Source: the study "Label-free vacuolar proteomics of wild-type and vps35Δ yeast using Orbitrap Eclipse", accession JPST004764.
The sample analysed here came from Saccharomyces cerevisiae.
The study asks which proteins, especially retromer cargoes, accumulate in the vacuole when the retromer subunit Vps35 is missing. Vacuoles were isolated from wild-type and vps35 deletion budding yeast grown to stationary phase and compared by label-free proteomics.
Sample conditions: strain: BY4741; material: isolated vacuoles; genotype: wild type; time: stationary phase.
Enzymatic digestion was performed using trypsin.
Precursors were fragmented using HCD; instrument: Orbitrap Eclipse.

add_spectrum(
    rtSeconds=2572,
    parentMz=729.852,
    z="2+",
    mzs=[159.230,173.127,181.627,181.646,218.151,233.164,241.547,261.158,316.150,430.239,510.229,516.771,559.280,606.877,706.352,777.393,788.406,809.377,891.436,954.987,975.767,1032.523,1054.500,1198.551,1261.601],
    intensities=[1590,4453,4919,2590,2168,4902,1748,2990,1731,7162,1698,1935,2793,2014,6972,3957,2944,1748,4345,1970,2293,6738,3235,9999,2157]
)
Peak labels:
430.239 → y(4)
559.280 → y(5)
706.352 → y(6)
777.393 → y(7)
891.436 → y(8)
1054.500 → y(9)
1198.551 → y(11)
261.158 → b(2)
233.164 → a(2)
Interpretation: IFGSYNAFEPASR, near certain
Molecular formula: C67H95N17O20; Theoretical neutral mass: 1457.6939 Da; Backbone bonds with an ion: 7 of 12; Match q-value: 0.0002; Precursor neutral mass: 1457.689 Da